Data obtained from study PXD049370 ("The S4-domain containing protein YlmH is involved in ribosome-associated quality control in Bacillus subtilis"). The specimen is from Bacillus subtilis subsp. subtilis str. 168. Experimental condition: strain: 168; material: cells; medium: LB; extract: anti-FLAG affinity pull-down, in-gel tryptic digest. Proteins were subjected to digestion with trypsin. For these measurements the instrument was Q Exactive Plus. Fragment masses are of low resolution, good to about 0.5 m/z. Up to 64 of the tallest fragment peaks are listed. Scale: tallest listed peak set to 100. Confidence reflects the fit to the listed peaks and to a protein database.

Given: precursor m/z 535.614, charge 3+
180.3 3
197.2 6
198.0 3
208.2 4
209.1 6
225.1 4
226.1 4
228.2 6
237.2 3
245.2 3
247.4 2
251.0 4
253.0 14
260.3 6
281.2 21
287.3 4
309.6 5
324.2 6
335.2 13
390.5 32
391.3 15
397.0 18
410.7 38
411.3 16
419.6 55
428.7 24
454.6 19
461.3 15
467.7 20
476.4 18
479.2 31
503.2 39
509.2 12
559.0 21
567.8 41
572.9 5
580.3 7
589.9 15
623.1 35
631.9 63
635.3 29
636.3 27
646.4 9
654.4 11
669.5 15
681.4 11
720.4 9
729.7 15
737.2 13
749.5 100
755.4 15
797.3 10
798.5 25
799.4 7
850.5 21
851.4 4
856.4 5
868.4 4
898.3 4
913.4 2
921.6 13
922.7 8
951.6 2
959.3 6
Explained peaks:
- y2 +LK, 260.3
- y5 +FDI, 635.3
- y6 +N, 749.5
- y7 +T, 850.5
- y8 +T, 951.6
- y8++, 476.4
- b6, 654.4
- b7 +T, 755.4
- b8 +T, 856.4
- b8++, 428.7
- y12-H2O++, 681.4
- b2-H2O, 208.2
- b2-NH3, 209.1
- b8-H2O++, 419.6
- y7 13C, 851.4
Call: QPVQSNTTNFDILK, 90%
PTMs: none | Chemical formula: C70H113N19O24 | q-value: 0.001 | Source protein: Cell cycle protein GpsB (gpsB, P0CI74) | Residues: 69-82 | Protein's organism: Bacillus subtilis | Precursor neutral mass: 1603.820 Da